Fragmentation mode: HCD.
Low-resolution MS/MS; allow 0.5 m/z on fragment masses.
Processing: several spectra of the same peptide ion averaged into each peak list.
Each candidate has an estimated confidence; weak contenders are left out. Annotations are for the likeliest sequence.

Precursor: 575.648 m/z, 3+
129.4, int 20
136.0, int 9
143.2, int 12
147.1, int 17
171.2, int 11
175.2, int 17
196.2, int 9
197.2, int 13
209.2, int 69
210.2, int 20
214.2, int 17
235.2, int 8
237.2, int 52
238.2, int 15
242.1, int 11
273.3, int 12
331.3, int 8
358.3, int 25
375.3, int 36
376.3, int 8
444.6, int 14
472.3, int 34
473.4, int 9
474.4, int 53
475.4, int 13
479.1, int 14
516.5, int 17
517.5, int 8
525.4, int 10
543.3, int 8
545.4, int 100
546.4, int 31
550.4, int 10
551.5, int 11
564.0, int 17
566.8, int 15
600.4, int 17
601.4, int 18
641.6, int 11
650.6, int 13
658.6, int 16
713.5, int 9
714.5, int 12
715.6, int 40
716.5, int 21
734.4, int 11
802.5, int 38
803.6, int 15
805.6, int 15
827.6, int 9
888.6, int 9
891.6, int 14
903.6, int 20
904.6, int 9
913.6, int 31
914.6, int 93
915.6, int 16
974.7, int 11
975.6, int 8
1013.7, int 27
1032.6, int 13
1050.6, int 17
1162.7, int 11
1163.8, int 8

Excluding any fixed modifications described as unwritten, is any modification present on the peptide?
No, none to report.

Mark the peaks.
175.2 = y1; 214.2 = a2; 242.1 = b2; 273.3 = y5++ or b5-H2O++; 358.3 = y3-NH3 or y7++; 375.3 = y3; 474.4 = y4; 475.4 = y4 13C; 525.4 = b11-H2O++; 545.4 = y5; 546.4 = y5 13C; 650.6 = y13++; 658.6 = y6; 715.6 = y7; 716.5 = y7 13C; 802.5 = y8; 803.6 = y8 13C; 903.6 = y9; 904.6 = y9 13C; 974.7 = y10; 975.6 = y10 13C; 1162.7 = y12; 1163.8 = y12 13C

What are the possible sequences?
QISPHSTATSGLAVSLR
P(correct): 0.99
Alternative assignments: none close

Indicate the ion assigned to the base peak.
The identity of the m/z 545.4 peak is y5: the last 5 residues (AVSLR), charge 1+.